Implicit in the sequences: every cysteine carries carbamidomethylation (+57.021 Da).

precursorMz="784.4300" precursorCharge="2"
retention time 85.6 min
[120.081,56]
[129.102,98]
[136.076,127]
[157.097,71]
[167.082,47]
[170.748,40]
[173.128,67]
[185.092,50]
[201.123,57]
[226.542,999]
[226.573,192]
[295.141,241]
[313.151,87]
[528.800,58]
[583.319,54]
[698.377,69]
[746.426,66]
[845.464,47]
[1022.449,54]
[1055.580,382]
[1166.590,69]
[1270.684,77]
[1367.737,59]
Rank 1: LSPSQPLFFQLYK
How sure: 90%
Other contenders: none close
Theoretical neutral mass: 1566.8446 Da
Mass error: +0.5 ppm
Intensity explained: 47%
Bonds covered: 5 of 12
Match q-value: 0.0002
Labelled peaks: {"F immonium": 120.08, "y(1)-H2O": 129.10, "Y immonium": 136.08, "a(2)": 173.13, "b(2)": 201.12, "int(PSQ-H2O)": 295.14, "int(PSQ)": 313.15, "y(5)": 698.38, "int(PLFFQL)": 746.43, "y(6)": 845.46, "y(8)": 1055.58, "y(10)": 1270.68, "y(11)": 1367.74}

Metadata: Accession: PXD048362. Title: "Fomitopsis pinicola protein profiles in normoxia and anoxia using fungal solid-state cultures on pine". The analysed material came from Fomitopsis pinicola. The proteins had been digested by trypsin. MS used: Orbitrap Exploris 480.